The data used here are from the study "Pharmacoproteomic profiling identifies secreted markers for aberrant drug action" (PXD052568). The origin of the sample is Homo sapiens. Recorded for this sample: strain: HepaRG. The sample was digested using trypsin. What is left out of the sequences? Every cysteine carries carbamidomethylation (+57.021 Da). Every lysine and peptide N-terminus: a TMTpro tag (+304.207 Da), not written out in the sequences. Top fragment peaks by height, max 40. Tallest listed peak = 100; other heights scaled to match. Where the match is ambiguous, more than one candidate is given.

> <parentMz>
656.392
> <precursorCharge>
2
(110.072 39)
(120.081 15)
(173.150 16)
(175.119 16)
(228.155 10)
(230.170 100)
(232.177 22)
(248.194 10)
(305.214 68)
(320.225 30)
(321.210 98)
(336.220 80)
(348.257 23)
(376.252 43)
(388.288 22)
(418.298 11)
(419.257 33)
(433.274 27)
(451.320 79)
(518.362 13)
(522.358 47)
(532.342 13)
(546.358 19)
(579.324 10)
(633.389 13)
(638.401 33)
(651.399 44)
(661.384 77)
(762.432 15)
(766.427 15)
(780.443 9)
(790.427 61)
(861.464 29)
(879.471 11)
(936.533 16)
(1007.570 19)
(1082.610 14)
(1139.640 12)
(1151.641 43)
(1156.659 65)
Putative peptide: AGLDEAK
Certainty: 0.99
Mods: only the fixed ones | Calculated mass: 1310.7691 Da | Explained intensity: 45% | Protein match: Tetratricopeptide repeat protein 39C (TTC39C, Q8N584) | Protein's organism: Homo sapiens | Neutral mass: 1310.769 Da | Residues whose order the peaks leave open: none
Interpreted peaks: y1 +K at 451.320, y2 +A at 522.358, y3 +E at 651.399, y4 +D at 766.427, y6 +GL at 936.533, b1 +A at 376.252, b2 +G at 433.274, b3 +L at 546.358, b4 +D at 661.384, b5 +E at 790.427, b6 +A at 861.464, y3-H2O at 633.389, a1 at 348.257, a3 at 518.362, a5 at 762.432, whole tag at 305.214